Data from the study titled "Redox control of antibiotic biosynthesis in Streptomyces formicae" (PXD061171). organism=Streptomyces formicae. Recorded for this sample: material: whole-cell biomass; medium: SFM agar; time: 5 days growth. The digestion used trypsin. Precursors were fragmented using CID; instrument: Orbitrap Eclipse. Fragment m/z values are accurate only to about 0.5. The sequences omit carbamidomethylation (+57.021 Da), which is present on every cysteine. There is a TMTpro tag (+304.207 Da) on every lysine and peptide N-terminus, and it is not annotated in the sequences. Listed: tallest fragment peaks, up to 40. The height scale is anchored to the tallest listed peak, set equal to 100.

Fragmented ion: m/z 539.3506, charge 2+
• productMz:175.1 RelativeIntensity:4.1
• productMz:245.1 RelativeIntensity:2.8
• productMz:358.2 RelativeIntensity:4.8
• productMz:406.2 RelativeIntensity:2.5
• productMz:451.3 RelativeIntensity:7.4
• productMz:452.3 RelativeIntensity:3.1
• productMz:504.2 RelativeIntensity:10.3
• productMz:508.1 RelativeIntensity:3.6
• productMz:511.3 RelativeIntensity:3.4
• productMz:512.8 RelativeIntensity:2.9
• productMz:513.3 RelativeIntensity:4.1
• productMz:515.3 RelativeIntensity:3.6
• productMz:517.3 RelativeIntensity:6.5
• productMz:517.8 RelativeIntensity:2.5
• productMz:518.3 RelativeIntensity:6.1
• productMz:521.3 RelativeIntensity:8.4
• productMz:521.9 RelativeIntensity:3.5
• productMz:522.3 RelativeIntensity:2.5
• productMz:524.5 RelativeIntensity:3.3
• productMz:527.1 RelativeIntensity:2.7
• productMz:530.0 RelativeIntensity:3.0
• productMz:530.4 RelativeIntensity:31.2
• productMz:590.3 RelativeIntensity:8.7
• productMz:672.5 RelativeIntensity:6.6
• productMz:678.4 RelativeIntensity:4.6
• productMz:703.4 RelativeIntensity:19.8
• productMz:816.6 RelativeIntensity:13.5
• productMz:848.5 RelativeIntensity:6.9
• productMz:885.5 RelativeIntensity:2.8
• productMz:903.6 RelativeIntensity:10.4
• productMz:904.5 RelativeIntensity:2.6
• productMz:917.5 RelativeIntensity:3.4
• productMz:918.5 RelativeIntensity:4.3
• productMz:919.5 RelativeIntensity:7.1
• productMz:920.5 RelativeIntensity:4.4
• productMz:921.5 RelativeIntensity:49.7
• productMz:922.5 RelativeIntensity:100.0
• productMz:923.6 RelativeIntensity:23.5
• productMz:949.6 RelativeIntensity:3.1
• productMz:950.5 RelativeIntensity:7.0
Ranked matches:
- TALLLSR | 0.99
Modifications: only the fixed ones | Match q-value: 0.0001 | Stretches of unproven order: A2-L3
Ion assignments: [(530.4, "p-H2O++"), (703.4, "b(4)"), (816.6, "b(5)"), (903.6, "b(6)"), (590.3, "b(3)"), (672.5, "y(6)"), (358.2, "y(3)-NH3"), (175.1, "y(1)"), (245.1, "y(2)-NH3"), (885.5, "b(6)-H2O"), (904.5, "b(6) isotope"), (406.2, "b(1)")]